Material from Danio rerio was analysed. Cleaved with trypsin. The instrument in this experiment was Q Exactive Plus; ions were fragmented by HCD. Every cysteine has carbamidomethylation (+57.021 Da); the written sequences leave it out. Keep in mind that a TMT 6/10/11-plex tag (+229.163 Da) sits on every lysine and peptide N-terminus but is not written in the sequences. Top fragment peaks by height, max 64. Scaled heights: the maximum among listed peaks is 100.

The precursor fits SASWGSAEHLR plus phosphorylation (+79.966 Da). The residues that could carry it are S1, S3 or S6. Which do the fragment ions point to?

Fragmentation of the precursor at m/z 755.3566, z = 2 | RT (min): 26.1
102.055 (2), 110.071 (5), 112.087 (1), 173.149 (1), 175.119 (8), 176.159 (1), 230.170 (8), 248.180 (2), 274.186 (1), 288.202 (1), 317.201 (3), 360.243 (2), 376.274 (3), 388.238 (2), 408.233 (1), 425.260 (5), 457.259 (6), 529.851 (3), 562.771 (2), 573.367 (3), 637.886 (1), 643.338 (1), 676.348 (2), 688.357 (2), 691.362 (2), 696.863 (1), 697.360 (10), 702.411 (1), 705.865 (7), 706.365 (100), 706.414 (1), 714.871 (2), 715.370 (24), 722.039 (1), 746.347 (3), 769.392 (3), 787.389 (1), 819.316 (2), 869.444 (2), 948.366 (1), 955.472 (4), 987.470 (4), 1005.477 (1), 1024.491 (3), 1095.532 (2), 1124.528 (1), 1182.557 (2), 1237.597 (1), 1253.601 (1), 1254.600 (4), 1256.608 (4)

b1 at 317.201 and b2 at 388.238 can be explained by S3 but not by S1. Fits S3, not S6: y7 at 769.392 and y8 at 955.472. The modification is located at S3, i.e. SAS[+79.9663]WGSAEHLR.

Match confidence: very strong, 99%
Explained peaks: 102.055 -> imm. E, 110.071 -> imm. H, 112.087 -> imm. R-NH3, 175.119 -> y1, 230.170 -> tag ion, 288.202 -> y2, 317.201 -> b1, 360.243 -> a2, 388.238 -> b2, 408.233 -> y3-NH3, 425.260 -> y3, 457.259 -> b3-H3PO4, 562.771 -> b9-H3PO4^2, 643.338 -> b4-H3PO4, 706.365 -> precursor-H3PO4^2, 746.347 -> precursor-H2O^2, 769.392 -> y7, 787.389 -> b6-H3PO4, 955.472 -> y8, 987.470 -> b8-H3PO4, 1024.491 -> y9-H3PO4, 1095.532 -> y10-H3PO4, 1124.528 -> b9-H3PO4